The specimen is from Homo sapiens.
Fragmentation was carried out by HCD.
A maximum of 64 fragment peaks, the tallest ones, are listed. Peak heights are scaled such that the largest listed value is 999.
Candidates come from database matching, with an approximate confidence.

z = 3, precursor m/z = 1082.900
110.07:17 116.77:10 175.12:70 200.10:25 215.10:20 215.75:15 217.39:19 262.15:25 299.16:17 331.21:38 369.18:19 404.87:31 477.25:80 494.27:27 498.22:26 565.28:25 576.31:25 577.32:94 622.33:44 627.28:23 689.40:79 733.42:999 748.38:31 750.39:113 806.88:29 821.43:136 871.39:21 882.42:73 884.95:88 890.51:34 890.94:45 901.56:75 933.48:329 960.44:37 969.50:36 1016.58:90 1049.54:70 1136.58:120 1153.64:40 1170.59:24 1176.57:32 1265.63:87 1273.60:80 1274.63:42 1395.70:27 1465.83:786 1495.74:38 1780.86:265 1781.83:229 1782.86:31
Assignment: [+42.0106]-KLKAEGSEIRLAKVDATEESDLAQQYGVR (probable, 90%)
Elemental formula: C139H232N40O49 | Intensity explained: 24% | Backbone bonds with an ion: 10 of 28 | Taxon: Homo sapiens | Neutral mass: 3245.678 Da | Residues whose order the peaks leave open: K1-K13, V14-E18, D21-L22, G27-V28
Peak identities: 175.12 y1; 331.21 y3; 477.25 y4-NH3; 494.27 y4; 622.33 y5; 750.39 y6; 821.43 y7; 882.42 y16-NH3++; 1049.54 y9; 1136.58 y10; 1265.63 y11; 1780.86 y16